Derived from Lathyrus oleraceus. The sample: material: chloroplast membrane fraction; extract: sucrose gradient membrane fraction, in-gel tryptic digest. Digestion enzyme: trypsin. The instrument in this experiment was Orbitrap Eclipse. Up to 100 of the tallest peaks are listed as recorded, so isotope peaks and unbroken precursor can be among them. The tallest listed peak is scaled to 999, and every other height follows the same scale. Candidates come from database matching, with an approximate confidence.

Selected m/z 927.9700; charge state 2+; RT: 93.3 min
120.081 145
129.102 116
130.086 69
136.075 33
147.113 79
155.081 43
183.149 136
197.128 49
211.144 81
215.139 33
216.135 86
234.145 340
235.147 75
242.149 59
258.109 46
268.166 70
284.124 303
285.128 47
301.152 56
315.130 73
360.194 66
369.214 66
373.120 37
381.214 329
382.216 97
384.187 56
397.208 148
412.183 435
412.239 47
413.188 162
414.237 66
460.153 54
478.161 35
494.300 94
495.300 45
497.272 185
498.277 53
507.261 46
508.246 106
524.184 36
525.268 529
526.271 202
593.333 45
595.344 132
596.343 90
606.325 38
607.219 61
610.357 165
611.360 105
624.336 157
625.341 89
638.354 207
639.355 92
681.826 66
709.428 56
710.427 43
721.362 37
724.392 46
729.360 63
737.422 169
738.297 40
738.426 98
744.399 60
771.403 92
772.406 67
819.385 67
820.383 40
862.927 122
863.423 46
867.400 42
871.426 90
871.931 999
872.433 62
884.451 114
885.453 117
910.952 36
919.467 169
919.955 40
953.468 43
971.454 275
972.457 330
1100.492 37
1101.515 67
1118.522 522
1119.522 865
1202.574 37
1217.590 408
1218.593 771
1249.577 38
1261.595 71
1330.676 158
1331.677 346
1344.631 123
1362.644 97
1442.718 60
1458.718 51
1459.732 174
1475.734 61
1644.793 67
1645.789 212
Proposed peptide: LPGEQIVFSC(cam)ETLFSK - 99%
Elemental formula: C84H131N19O26S
Monoisotopic mass: 1853.9233 Da
Matched intensity: 59%
Bond coverage: 14 of 15
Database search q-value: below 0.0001
Measured neutral mass: 1853.925 Da
Order taken from the database: S9-C10
Interpreted peaks: b5 (525.268) | y9 (1118.522) | internal PGEQ (412.183) | y10 (1217.590) | y2 (234.145) | y8 isotope (972.457) | y3 (381.214) | internal PGE (284.124) | y8 (971.454) | b6 (638.354) | b5 isotope (526.271) | a5 (497.272) | b7 (737.422) | precursor-17^2+ (919.467) | a6 (610.357) | internal PGEQ isotope (413.188) | y11 (1330.676) | internal PGEQIV (624.336) | b4 (397.208) | imm. F (120.081) | a2 (183.149) | y5 (595.344) | b12-17 (1344.631) | y15-17^2+ (862.927) | y1-18 (129.102) | b5-17 (508.246) | a6 isotope (611.360) | b7 isotope (738.426) | y3 isotope (382.216) | y4 (494.300) | b6 isotope (639.355) | y15^2+ (871.426) | y5 isotope (596.343) | internal PGEQIV isotope (625.341) | y2-18 (216.135) | b2 (211.144) | y1 (147.113) | y2 isotope (235.147) | internal GEQ (315.130) | b3 (268.166) | y1-17 (130.086) | y14 (1644.793) | a4 (369.214) | a7 (709.428) | a5 isotope (498.277) | y12 (1458.718) | internal PGE isotope (285.128) | y15-17^2+ isotope (863.423) | b5-18 (507.261) | y6 (724.392) | y4 isotope (495.300) | a7 isotope (710.427) | y7-17 (867.400) | y12-17^2+ (721.362) | internal FSC(cam)E (524.184) | internal SC(cam)ET (478.161)